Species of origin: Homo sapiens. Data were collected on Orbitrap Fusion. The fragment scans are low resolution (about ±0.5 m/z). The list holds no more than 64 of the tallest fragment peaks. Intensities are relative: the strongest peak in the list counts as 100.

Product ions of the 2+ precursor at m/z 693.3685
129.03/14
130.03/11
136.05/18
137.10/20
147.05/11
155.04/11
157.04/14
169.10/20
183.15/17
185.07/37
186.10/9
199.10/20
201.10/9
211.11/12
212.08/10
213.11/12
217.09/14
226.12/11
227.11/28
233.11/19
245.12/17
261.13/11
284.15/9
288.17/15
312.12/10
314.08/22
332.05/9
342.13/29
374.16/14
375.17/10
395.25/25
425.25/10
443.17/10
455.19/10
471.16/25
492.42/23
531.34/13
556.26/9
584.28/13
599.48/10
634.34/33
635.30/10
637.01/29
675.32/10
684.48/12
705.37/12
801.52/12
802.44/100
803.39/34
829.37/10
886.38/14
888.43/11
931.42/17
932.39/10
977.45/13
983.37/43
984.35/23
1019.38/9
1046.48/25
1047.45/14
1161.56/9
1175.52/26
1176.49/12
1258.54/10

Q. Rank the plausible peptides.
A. LPEDEPAPAAPLR(+10)
Estimated confidence: 99%

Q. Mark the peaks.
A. 183.15: a2, 185.07: y1, 211.11: b2, 312.12: a3, 395.25: y3, 455.19: b4, 556.26: a5, 584.28: b5, 634.34: y6, 635.30: y6 M+1, 637.01: y12++, 684.48: precursor-H2O++, 705.37: y7, 802.44: y8, 803.39: y8 M+1, 931.42: y9, 932.39: y9 M+1, 1046.48: y10, 1047.45: y10 M+1, 1175.52: y11, 1176.49: y11 M+1

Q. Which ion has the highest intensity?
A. The ion at m/z 802.44 is y8, corresponding to the last 8 residues (PAPAAPLR), charge 1+.

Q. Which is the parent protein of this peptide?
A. Glutathione hydrolase 7 (GGT7, Q9UJ14), residues 30 to 42.